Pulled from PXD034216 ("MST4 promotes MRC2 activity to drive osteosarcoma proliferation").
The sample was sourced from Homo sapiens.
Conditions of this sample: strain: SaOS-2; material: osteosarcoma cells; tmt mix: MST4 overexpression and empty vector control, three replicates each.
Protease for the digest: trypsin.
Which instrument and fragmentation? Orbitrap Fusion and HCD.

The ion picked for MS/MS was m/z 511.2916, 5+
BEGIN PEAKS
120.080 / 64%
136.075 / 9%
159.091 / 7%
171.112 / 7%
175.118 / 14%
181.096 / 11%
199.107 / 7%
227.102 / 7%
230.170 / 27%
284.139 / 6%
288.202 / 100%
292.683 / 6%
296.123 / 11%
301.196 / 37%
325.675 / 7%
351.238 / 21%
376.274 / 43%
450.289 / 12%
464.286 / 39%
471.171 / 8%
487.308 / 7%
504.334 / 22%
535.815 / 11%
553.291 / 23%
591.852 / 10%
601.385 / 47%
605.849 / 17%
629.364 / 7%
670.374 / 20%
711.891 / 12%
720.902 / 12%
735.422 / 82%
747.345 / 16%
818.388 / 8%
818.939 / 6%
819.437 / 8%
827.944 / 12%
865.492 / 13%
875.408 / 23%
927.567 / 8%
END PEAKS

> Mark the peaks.
159.09 (W immonium), 171.11 (int(PT-CO)), 181.10 (int(PT-H2O)), 199.11 (int(PT)), 227.10 (int(PE)), 230.17 (tag ion), 284.14 (int(PW)), 292.68 (y3-NH3 2+), 301.20 (y3 2+), 351.24 (b2 2+), 376.27 (y1), 464.29 (b4 2+), 487.31 (y2-NH3), 504.33 (y2), 601.39 (y3), 605.85 (b6 2+), 670.37 (b7 2+), 711.89 (b8-H2O 2+), 720.90 (b8 2+), 818.94 (b10-H2O 2+), 819.44 (b10-NH3 2+), 827.94 (b10 2+), 927.57 (b4)

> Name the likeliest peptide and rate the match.
[TMT6plex]-K[TMT6plex]NPEPWETVDPTVPQK[TMT6plex]
Certainty: 99%

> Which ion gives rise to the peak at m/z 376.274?
The signal at m/z 376.274 corresponds to y1, namely the last residue (K), charge 1+.

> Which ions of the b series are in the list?
b2, b4, b6, b7, b8 and b10.

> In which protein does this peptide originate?
Normal mucosa of esophagus-specific gene 1 protein (NMES1, Q9C002), residues 46 to 61.